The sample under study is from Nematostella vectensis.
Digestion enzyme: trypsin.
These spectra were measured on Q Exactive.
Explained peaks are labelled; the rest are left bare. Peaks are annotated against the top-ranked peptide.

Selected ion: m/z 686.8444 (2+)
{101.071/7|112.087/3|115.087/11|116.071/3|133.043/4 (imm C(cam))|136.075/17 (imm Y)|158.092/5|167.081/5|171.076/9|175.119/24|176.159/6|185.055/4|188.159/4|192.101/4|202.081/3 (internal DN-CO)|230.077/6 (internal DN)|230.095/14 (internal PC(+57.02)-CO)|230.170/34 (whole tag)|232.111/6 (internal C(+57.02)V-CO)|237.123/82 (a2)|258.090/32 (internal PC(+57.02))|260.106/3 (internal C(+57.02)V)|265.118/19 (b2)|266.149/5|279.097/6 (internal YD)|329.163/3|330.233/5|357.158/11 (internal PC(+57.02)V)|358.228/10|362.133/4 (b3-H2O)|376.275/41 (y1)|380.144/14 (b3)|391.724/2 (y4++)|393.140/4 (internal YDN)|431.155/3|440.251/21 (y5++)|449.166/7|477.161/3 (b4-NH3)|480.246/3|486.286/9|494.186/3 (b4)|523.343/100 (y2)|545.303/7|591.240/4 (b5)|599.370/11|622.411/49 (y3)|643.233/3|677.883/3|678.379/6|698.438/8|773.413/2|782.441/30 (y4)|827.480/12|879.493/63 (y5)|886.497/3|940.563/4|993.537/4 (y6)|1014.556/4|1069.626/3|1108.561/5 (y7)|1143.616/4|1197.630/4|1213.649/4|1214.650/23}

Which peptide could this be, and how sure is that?
TYDNPC(+57.02)VFK(+229.16), probability 99%

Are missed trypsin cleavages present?
None were missed.

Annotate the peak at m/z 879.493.
m/z 879.493 is assigned as y5, that is, the last 5 residues (PCVFK), charge 1+.

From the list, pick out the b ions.
b2, b3, b4 and b5.